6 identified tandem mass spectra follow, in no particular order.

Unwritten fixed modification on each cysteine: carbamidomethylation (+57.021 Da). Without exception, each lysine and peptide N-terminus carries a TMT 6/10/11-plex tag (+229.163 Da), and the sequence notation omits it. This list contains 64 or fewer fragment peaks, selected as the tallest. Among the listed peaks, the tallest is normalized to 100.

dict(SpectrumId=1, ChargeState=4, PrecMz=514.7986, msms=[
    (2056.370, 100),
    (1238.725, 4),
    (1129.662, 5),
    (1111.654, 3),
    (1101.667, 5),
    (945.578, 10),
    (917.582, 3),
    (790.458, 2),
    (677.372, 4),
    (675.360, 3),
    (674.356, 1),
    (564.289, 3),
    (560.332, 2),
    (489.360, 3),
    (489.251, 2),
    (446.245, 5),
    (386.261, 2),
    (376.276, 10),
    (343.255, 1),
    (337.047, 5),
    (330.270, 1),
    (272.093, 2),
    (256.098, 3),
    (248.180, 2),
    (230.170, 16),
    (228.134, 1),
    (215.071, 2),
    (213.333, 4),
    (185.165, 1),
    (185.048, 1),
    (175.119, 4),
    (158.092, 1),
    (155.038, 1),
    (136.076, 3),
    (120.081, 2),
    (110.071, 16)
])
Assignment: DGSVKPSHLLNFQR [secure, 99%]
PTMs: only the fixed ones | Molecular formula: C86[13C]8H152N24[15N]2O25 | Calculated mass: 2055.1631 Da | Precursor error: +1.1 ppm | Stretches of unproven order: D1-S3, V4-K5, P6-S7, N11-Q13
Interpreted peaks: 110.071 -> H immonium; 120.081 -> F immonium; 158.092 -> y(1)-NH3+; 175.119 -> y(1)+; 230.170 -> intact tag; 489.251 -> b(3)+; 564.289 -> y(4)+; 677.372 -> y(5)+; 790.458 -> y(6)+; 917.582 -> a(5)+; 945.578 -> b(5)+; 1101.667 -> a(7)+; 1111.654 -> b(7)-H2O+; 1129.662 -> b(7)+

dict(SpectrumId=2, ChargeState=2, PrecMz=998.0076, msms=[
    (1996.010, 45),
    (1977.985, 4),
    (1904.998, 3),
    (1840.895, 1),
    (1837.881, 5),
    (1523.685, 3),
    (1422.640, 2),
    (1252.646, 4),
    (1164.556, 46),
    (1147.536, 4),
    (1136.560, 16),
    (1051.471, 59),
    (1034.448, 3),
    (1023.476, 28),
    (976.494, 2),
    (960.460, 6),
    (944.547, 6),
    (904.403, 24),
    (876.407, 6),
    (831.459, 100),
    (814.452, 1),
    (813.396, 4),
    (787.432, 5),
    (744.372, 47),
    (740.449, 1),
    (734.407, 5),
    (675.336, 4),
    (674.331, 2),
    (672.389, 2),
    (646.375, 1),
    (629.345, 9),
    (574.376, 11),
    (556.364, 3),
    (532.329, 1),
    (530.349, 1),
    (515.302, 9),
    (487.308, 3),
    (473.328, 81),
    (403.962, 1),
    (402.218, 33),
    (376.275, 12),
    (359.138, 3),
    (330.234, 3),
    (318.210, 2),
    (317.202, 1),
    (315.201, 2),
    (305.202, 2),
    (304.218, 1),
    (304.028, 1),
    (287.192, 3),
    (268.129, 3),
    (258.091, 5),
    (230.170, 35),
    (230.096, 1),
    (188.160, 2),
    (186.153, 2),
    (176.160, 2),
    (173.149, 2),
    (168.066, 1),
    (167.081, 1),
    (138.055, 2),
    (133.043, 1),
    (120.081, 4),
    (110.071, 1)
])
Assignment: GDLNDCFIPCTPK [secure, 99%]
PTMs: only the fixed ones | Molecular formula: C81[13C]8H141N19[15N]2O26S2 | Calculated mass: 1994.0007 Da | Precursor error: -0.0 ppm | Stretches of unproven order: none
Interpreted peaks: 120.081 -> F immonium; 133.043 -> C(cam) immonium; 230.096 -> internal-PC-CO; 230.170 -> intact tag; 258.091 -> internal-PC; 287.192 -> b(1)+; 359.138 -> internal-PCT; 376.275 -> y(1)+; 402.218 -> b(2)+; 473.328 -> y(2)+; 487.308 -> a(3)+; 515.302 -> b(3)+; 556.364 -> y(3)-H2O+; 574.376 -> y(3)+; 629.345 -> b(4)+; 734.407 -> y(4)+; 744.372 -> b(5)+; 831.459 -> y(5)+; 876.407 -> a(6)+; 904.403 -> b(6)+; 944.547 -> y(6)+; 1023.476 -> a(7)+; 1034.448 -> b(7)-NH3+; 1051.471 -> b(7)+; 1136.560 -> a(8)+; 1147.536 -> b(8)-NH3+; 1164.556 -> b(8)+

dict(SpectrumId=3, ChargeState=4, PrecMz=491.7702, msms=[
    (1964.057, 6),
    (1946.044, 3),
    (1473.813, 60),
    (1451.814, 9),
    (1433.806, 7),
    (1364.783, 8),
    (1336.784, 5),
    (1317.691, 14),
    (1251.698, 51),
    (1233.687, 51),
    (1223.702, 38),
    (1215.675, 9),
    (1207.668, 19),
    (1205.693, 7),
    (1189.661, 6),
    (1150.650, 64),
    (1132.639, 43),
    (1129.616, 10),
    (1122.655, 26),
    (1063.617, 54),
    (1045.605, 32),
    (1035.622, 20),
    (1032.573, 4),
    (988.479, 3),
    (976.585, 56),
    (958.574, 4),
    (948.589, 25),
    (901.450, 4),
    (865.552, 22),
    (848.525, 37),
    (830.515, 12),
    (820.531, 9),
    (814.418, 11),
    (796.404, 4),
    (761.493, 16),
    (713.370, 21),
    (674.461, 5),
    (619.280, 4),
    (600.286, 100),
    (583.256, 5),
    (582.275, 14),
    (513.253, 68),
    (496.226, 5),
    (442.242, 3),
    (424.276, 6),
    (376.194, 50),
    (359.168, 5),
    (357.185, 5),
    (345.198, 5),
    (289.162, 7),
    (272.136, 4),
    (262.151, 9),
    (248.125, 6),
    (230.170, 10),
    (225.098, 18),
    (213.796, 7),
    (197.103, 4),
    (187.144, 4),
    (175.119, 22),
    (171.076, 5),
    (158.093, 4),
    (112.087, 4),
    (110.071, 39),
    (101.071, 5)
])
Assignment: SKSSQSSTLSHSNR [secure, 99%]
PTMs: only the fixed ones | Molecular formula: C74[13C]8H140N24[15N]2O29 | Calculated mass: 1963.0489 Da | Precursor error: +1.4 ppm | Stretches of unproven order: S1-K2
Interpreted peaks: 101.071 -> Q immonium; 110.071 -> H immonium; 112.087 -> R-NH3 immonium; 158.093 -> y(1)-NH3+; 175.119 -> y(1)+; 197.103 -> internal-SH-CO; 225.098 -> internal-SH; 230.170 -> intact tag; 248.125 -> y(4)-H2O++; 272.136 -> y(2)-NH3+; 289.162 -> y(2)+; 357.185 -> y(6)++; 359.168 -> y(3)-NH3+; 376.194 -> y(3)+; 496.226 -> y(4)-NH3+; 513.253 -> y(4)+; 582.275 -> y(5)-H2O+; 583.256 -> y(5)-NH3+; 600.286 -> y(5)+; 674.461 -> b(2)+; 713.370 -> y(6)+; 761.493 -> b(3)+; 796.404 -> y(7)-H2O+; 814.418 -> y(7)+; 820.531 -> a(4)+; 830.515 -> b(4)-H2O+; 848.525 -> b(4)+; 901.450 -> y(8)+; 948.589 -> a(5)+; 958.574 -> b(5)-H2O+; 976.585 -> b(5)+; 988.479 -> y(9)+; 1035.622 -> a(6)+; 1045.605 -> b(6)-H2O+; 1063.617 -> b(6)+; 1122.655 -> a(7)+; 1132.639 -> b(7)-H2O+; 1150.650 -> b(7)+; 1223.702 -> a(8)+; 1233.687 -> b(8)-H2O+; 1251.698 -> b(8)+; 1336.784 -> a(9)+; 1364.783 -> b(9)+; 1433.806 -> b(10)-H2O+; 1451.814 -> b(10)+; 1964.057 -> precursor+

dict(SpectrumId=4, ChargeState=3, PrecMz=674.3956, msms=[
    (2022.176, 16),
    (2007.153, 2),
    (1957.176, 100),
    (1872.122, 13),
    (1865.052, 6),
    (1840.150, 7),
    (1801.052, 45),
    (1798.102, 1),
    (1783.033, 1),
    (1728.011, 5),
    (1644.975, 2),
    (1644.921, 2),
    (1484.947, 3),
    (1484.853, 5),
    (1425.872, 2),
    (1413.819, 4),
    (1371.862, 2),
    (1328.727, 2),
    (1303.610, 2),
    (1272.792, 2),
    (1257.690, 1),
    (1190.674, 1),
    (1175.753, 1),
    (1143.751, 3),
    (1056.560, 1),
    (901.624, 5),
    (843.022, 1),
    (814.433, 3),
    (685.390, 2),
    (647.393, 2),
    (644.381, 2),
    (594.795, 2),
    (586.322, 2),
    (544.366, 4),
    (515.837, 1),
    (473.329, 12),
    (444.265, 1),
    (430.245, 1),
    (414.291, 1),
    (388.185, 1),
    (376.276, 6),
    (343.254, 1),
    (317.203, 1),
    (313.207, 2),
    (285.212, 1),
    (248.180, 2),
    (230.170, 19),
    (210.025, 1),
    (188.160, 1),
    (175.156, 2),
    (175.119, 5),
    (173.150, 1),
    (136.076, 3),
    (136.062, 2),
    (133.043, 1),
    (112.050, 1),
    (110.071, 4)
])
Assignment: M(+15.99)CLVEIEKAPK [probable, 90%]
PTMs: oxidation on M1 | Molecular formula: C81[13C]12H160N17[15N]3O24S2 | Calculated mass: 2020.1669 Da | Precursor error: -1.0 ppm | Stretches of unproven order: none
Interpreted peaks: 133.043 -> C(cam) immonium; 230.170 -> intact tag; 376.276 -> y(1)+; 473.329 -> y(2)+; 515.837 -> y(5)++; 544.366 -> y(3)+; 586.322 -> b(3)-CH4SO+; 685.390 -> b(4)-CH4SO+; 814.433 -> b(5)-CH4SO+; 901.624 -> y(4)+; 1056.560 -> b(7)-CH4SO+; 1143.751 -> y(6)+; 1272.792 -> y(7)+; 1371.862 -> y(8)+; 1413.819 -> b(8)-CH4SO+; 1484.853 -> b(9)-CH4SO+; 1484.947 -> y(9)+; 1644.975 -> y(10)+

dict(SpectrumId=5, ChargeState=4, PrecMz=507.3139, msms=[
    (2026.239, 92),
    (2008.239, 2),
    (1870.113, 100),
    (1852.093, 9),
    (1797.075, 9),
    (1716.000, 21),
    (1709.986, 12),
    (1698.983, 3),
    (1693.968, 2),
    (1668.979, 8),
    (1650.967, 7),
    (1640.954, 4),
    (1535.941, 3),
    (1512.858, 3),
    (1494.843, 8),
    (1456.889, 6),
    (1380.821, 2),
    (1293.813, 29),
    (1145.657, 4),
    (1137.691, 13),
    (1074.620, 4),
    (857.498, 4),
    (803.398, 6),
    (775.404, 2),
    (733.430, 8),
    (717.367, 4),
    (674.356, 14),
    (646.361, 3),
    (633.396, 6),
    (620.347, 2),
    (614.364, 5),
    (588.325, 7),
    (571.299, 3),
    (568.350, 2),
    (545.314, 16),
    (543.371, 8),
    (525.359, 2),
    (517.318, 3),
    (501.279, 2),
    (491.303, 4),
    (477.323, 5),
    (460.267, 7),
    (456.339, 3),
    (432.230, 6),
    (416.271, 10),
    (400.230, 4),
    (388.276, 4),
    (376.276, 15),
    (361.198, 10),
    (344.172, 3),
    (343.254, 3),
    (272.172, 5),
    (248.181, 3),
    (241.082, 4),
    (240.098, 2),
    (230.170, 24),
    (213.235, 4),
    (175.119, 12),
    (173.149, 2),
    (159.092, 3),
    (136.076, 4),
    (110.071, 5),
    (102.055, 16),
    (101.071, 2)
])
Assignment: SKFKDLEDK [probable, 90%]
PTMs: only the fixed ones | Molecular formula: C81[13C]16H160N16[15N]4O25 | Calculated mass: 2025.2282 Da | Precursor error: -0.8 ppm | Stretches of unproven order: S1-D5
Interpreted peaks: 102.055 -> E immonium; 230.170 -> intact tag; 376.276 -> y(1)+; 491.303 -> y(2)+; 620.347 -> y(3)+; 733.430 -> y(4)+; 1293.813 -> b(5)+; 1535.941 -> b(7)+; 1650.967 -> b(8)+; 2026.239 -> precursor+

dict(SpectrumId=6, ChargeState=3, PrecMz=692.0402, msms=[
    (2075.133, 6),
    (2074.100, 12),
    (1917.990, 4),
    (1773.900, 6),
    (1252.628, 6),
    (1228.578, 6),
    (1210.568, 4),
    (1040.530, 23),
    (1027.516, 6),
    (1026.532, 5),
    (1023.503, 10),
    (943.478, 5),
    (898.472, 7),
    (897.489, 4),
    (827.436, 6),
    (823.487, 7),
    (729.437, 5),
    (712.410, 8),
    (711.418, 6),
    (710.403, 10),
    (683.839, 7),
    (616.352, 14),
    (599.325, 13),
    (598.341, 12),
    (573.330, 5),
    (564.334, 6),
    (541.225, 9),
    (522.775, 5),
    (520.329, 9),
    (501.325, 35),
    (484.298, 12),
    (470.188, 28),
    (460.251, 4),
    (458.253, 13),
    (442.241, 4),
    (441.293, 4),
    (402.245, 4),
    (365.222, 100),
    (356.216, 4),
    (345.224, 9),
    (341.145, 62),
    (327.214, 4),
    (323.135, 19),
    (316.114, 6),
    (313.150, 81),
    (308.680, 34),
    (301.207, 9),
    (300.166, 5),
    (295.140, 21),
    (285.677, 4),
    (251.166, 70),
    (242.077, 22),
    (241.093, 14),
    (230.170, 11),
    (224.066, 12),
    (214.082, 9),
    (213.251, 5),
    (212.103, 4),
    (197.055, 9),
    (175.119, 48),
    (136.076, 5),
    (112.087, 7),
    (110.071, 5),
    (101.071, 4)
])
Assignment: APPSQLPNPPASEMRPR [probable, 90%]
PTMs: only the fixed ones | Molecular formula: C87[13C]4H149N26[15N]O26S | Calculated mass: 2073.0992 Da | Precursor error: -0.2 ppm | Stretches of unproven order: P2-Q5, P7-N8, P10-P16
Interpreted peaks: 101.071 -> Q immonium; 112.087 -> R-NH3 immonium; 175.119 -> y(1)+; 230.170 -> intact tag; 301.207 -> b(1)+; 564.334 -> b(4)-H2O+; 710.403 -> b(5)+; 823.487 -> b(6)+; 943.478 -> y(8)+; 1023.503 -> y(9)-NH3+; 1040.530 -> y(9)+; 1773.900 -> y(16)+; 2074.100 -> precursor+

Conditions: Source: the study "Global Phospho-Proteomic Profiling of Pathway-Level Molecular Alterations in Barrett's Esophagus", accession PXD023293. Species sampled: Homo sapiens. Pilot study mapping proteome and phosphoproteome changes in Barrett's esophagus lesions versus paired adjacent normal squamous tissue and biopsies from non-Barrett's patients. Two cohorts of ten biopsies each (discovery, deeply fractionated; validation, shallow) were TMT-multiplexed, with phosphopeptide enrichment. The proteins had been digested by trypsin. The instrument was Q Exactive HF-X. The peak lists were processed by MaxQuant, which moves fragments of known charge to their 1+ m/z.